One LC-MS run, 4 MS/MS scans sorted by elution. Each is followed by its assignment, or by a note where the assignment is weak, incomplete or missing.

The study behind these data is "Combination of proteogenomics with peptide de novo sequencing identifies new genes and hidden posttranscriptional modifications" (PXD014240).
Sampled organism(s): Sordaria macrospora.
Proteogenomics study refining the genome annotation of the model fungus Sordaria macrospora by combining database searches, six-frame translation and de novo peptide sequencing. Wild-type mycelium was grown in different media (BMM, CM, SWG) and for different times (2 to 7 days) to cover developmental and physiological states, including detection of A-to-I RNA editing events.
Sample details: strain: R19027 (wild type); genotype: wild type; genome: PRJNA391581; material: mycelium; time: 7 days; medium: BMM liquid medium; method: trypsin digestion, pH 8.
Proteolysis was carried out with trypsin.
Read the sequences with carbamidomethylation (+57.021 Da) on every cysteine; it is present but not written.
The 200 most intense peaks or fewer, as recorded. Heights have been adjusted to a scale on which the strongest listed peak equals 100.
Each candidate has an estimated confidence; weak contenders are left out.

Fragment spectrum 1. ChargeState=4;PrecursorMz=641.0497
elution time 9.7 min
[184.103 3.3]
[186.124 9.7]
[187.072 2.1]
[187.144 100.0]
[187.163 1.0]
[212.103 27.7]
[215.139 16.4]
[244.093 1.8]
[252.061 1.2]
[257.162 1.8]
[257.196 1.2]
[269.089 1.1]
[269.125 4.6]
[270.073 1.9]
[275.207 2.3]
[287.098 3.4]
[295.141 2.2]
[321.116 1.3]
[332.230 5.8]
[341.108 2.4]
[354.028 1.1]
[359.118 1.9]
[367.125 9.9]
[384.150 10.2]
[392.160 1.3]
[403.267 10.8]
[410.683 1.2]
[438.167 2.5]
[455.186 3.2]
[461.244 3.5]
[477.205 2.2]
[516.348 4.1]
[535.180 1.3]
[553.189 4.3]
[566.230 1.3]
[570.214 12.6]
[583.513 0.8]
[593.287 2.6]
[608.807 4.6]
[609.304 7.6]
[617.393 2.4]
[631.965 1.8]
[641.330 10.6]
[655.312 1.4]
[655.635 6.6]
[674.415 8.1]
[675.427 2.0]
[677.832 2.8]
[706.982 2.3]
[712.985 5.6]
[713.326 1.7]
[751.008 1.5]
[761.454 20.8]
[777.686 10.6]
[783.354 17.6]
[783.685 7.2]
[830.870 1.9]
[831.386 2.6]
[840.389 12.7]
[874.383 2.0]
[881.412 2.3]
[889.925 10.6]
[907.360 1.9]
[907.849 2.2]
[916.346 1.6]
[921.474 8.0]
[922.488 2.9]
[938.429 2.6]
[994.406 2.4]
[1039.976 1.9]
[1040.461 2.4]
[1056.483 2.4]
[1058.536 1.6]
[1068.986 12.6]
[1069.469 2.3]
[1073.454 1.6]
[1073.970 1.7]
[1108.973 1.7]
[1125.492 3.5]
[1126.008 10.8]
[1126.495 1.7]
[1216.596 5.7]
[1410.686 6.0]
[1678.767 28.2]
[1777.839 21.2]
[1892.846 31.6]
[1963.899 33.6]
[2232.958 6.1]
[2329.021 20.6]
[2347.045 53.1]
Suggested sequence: TIPNGDADVD(-h2o)GNGHGTHCSGTIAGKK (0.45); else TIPNGD(-h2o)ADVDGNGHGTHCSGTIAGKK (0.20); else TIPNGDAD(-h2o)VDGNGHGTHCSGTIAGKK (0.20)
The peaks do not settle the modification site.
Protein: Uncharacterized protein (SMACR_01351, A0A8S8ZR45)
Identified fragments under the best match: 275.207 y2, 332.230 y3, 403.267 y4, 516.348 y5, 617.393 y6, 674.415 y7, 761.454 y8, 921.474 y9, 461.244 y9++, 1058.536 y10, 1216.596 y12, 608.807 y12++, 1410.686 y14, 1678.767 y17, 1777.839 y18, 593.287 y18+++, 1892.846 y19, 1963.899 y20, 655.312 y20+++, 1039.976 y21++, 1125.492 y23++, 2347.045 y24, 215.139 b2, 257.196 y2-H2O, 830.870 y17-H2O++, 831.386 y17-NH3++, 938.429 y19-NH3++, 2232.958 y23-NH3, 2329.021 y24-H2O, 187.144 a2, 186.124 GK internal, 187.072 DA internal, 212.103 PN internal, 244.093 GDA internal, 257.162 AGK internal, 269.089 D(-h2o)GN internal, 269.125 PNG internal, 287.098 NGD internal, 359.118 GDAD internal, 384.150 PNGD internal, 455.186 PNGDA internal, 570.214 PNGDAD internal

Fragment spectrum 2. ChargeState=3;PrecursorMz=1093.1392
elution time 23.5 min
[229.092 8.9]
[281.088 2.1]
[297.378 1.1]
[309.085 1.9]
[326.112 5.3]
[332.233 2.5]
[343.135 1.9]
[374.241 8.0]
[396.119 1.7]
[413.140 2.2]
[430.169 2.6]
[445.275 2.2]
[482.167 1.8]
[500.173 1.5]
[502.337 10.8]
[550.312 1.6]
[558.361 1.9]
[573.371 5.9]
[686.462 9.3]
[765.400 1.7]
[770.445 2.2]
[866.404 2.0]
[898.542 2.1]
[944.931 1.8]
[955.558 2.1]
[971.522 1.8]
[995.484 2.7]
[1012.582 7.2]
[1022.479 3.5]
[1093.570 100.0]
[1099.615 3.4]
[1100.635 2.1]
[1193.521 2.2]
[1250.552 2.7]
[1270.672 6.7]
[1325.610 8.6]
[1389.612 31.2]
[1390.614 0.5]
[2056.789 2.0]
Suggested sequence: NNNSSSSSNNNNNNGNNSGN(deam)GNSGGPDLAGLGKK selected as M+1 (0.40); else NNNSSSSSNNNNNN(deam)GNNSGNGNSGGPDLAGLGKK selected as M+1 (0.20)
Identified fragments under the best match: 332.233 y3, 502.337 y5, 573.371 y6, 686.462 y7, 898.542 y9, 955.558 y10, 1012.582 y11, 1099.615 y12, 550.312 y12++, 1270.672 y14, 229.092 b2, 343.135 b3, 430.169 b4, 326.112 b3-NH3, 413.140 b4-NH3, 500.173 b5-NH3

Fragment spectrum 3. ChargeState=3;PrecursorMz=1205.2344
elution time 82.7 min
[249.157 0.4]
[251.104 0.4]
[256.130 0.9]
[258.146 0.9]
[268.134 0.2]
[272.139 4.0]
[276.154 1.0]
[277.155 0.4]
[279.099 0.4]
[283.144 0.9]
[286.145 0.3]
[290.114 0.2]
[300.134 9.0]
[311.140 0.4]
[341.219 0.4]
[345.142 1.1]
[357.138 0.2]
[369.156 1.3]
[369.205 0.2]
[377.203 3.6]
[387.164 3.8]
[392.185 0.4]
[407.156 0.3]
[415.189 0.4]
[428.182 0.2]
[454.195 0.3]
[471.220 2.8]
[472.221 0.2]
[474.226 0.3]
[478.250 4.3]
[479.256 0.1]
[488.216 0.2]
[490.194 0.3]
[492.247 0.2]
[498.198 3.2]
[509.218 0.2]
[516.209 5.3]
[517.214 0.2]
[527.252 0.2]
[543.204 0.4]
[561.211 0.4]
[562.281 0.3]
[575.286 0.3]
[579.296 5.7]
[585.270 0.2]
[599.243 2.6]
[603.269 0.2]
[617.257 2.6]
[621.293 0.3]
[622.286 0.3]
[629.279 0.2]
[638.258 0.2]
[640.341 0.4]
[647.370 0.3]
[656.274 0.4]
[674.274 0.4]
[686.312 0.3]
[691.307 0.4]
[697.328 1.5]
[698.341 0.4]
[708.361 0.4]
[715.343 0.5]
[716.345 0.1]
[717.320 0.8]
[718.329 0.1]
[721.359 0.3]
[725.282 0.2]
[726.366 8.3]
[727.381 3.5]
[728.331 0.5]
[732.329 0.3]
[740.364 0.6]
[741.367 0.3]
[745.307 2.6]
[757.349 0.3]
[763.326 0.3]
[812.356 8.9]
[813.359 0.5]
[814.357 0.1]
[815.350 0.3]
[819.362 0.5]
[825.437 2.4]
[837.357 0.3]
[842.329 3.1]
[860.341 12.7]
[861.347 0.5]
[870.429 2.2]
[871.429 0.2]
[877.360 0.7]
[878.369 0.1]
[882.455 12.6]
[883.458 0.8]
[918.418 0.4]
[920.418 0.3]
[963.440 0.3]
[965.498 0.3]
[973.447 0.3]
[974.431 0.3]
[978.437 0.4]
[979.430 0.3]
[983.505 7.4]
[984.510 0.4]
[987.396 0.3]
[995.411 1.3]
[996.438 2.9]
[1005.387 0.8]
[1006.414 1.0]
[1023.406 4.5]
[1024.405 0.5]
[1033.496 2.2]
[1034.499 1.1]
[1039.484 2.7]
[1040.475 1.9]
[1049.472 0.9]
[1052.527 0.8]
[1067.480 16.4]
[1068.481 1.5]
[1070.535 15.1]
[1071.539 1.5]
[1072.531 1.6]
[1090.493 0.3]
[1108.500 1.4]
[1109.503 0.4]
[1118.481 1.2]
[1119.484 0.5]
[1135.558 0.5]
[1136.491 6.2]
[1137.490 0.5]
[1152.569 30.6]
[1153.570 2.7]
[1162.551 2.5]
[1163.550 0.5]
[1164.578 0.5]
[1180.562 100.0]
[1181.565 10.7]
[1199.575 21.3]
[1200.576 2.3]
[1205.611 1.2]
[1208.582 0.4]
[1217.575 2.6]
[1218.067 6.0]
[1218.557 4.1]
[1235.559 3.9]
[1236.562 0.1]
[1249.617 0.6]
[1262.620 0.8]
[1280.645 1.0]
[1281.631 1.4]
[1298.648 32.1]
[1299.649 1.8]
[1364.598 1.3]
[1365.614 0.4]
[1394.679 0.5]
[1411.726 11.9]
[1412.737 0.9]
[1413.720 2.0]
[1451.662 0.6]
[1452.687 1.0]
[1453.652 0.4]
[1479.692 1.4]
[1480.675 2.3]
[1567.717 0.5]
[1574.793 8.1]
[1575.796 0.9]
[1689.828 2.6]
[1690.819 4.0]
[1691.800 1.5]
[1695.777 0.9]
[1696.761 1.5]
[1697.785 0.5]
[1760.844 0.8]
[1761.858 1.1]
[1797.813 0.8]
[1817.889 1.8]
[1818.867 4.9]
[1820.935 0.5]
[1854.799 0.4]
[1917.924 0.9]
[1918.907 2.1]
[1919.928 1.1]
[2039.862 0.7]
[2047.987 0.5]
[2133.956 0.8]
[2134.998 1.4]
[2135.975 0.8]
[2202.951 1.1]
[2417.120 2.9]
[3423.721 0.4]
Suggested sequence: FYTERDPSAIPW(ox)SETGADYIVESTGVFTTTEK (0.70)
Identified fragments: 276.154 y2, 377.203 y3, 478.250 y4, 579.296 y5, 726.366 y6, 825.437 y7, 882.455 y8, 983.505 y9, 1070.535 y10, 1199.575 y11, 1298.648 y12, 1411.726 y13, 1574.793 y14, 1689.828 y15, 1760.844 y16, 1817.889 y17, 1918.907 y18, 2047.987 y19, 2134.998 y20, 1217.575 y22++, 311.140 b2, 697.328 b5, 812.356 b6, 996.438 b8, 1067.480 b9, 1180.562 b10, 1479.692 b12, 1695.777 b14, 2202.951 b19, 258.146 y2-H2O, 708.361 y6-H2O, 965.498 y9-H2O, 1052.527 y10-H2O, 527.252 y10-NH3++, 1280.645 y12-H2O, 1281.631 y12-NH3, 2417.120 y22-NH3, 978.437 b8-H2O, 1049.472 b9-H2O, 1162.551 b10-H2O, 918.418 b16-H2O++, 283.144 a2, 1039.484 a9, 1152.569 a10, 251.104 DY-CO internal, 256.130 PSA internal, 272.139 PW(ox)-CO internal, 277.155 YI internal, 279.099 DY internal, 290.114 W(ox)S internal, 300.134 PW(ox) internal, 345.142 TGAD internal, 369.156 PW(ox)S-H2O internal, 387.164 PW(ox)S internal, 407.156 GADY internal, 516.209 PW(ox)SE internal, 617.257 PW(ox)SET internal, 674.274 PW(ox)SETG internal, 479.256 y4 isotope, 517.214 PW(ox)SE internal isotope, 813.359 b6 isotope, 814.357 b6 2nd isotope, 883.458 y8 isotope, 984.510 y9 isotope, 1068.481 b9 isotope, 1071.539 y10 isotope, 1153.570 a10 isotope, 1163.550 b10-H2O isotope, 1181.565 b10 isotope, 1200.576 y11 isotope, 1218.067 y22++ isotope, 1299.649 y12 isotope, 1412.737 y13 isotope, 1575.796 y14 isotope, 1690.819 y15 isotope, 1761.858 y16 isotope

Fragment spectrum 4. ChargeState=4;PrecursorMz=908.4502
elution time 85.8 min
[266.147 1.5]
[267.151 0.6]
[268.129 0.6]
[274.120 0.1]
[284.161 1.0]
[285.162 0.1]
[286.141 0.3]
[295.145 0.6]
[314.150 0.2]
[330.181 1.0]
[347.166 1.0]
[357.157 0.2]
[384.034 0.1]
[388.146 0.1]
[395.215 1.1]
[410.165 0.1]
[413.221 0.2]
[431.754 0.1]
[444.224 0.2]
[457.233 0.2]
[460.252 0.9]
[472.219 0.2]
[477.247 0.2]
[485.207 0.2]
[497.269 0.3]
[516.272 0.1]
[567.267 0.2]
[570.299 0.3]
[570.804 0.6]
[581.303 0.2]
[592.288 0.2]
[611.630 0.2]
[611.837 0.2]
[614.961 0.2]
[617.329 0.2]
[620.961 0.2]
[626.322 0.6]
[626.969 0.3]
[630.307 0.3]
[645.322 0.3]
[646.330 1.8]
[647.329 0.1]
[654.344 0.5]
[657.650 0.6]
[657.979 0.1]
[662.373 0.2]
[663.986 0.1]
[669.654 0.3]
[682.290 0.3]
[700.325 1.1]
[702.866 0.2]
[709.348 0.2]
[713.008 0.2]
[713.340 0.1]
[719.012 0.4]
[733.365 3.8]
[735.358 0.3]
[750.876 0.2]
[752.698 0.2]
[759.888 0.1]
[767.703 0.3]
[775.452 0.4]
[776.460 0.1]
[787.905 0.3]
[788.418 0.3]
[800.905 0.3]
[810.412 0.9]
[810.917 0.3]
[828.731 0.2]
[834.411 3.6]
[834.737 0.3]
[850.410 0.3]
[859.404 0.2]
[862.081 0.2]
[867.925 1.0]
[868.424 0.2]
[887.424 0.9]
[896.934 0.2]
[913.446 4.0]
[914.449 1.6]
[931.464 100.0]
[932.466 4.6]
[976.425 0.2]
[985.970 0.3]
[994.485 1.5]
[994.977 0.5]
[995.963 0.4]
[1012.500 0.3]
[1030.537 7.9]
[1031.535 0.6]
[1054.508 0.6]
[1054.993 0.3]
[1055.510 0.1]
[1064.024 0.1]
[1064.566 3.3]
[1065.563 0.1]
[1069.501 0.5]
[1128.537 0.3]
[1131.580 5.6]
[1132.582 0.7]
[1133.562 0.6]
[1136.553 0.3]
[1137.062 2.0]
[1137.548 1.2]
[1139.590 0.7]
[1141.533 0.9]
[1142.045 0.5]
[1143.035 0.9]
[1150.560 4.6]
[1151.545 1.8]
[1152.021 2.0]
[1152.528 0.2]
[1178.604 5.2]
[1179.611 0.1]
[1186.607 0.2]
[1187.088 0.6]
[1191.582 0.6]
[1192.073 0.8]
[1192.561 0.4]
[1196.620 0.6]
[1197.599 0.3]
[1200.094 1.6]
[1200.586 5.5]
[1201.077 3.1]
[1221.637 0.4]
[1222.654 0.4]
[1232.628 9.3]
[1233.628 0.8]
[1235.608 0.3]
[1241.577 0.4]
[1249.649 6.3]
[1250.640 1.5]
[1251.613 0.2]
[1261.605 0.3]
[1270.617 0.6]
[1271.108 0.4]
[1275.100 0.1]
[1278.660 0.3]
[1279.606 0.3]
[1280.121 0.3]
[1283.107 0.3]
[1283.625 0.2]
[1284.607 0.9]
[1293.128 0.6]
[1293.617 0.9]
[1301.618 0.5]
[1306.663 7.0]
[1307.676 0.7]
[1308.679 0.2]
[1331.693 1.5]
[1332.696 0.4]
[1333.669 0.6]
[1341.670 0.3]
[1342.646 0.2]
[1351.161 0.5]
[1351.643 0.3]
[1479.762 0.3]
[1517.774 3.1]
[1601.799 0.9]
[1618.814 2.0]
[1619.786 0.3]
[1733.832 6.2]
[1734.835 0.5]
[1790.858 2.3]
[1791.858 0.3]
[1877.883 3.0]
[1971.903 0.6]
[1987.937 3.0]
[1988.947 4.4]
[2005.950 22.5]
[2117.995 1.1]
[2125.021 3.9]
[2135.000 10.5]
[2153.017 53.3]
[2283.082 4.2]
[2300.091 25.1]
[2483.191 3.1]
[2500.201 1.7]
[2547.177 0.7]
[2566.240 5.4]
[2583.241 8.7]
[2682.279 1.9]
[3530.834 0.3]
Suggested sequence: HTRPGLLSMANAGPNTN(deam)GSQFFVTTVPTSWLDGR (0.98)
Modifications: deamidation on N17 | Precursor error: +0.9 ppm | Protein: Peptidyl-prolyl cis-trans isomerase (SMACR_01404, A0A8S8ZUD7) | Order taken from the database: H1-R3, P4-L6, P14-N15, D32-R34
Identified fragments: 347.166 y3, 460.252 y4, 646.330 y5, 733.365 y6, 834.411 y7, 931.464 y8, 1030.537 y9, 1131.580 y10, 1232.628 y11, 1331.693 y12, 1191.582 y22++, 395.215 b3, 662.373 b6, 775.452 b7, 431.754 b8++, 497.269 b9++, 1064.566 b10, 1178.604 b11, 1249.649 b12, 1306.663 b13, 1517.774 b15, 1618.814 b16, 1733.832 b17, 1790.858 b18, 1877.883 b19, 2005.950 b20, 2153.017 b21, 2300.091 b22, 1150.560 b22++, 1200.094 b23++, 2500.201 b24, 913.446 y8-H2O, 457.233 y8-H2O++, 1275.100 y24-H2O++, 645.322 b13-NH3++, 750.876 b15-NH3++, 1601.799 b16-NH3, 800.905 b16-H2O++, 887.424 b18-NH3++, 1987.937 b20-H2O, 2135.000 b21-H2O, 2283.082 b22-NH3, 1141.533 b22-H2O++, 2483.191 b24-NH3, 2583.241 b25-H2O, 1341.670 b26-H2O++, 2125.021 a21, 267.151 FF-CO internal, 268.129 PTS-H2O internal, 274.120 SW internal, 286.141 PTS internal, 295.145 FF internal, 388.146 NTN(deam)G internal, 472.219 PTSW internal, 647.329 y5 isotope, 776.460 b7 isotope, 914.449 y8-H2O isotope, 932.466 y8 isotope, 1031.535 y9 isotope, 1065.563 b10 isotope, 1132.582 y10 isotope, 1179.611 b11 isotope, 1233.628 y11 isotope, 1307.676 b13 isotope, 1308.679 b13 2nd isotope, 1332.696 y12 isotope, 1734.835 b17 isotope, 1791.858 b18 isotope, 1988.947 b20-H2O isotope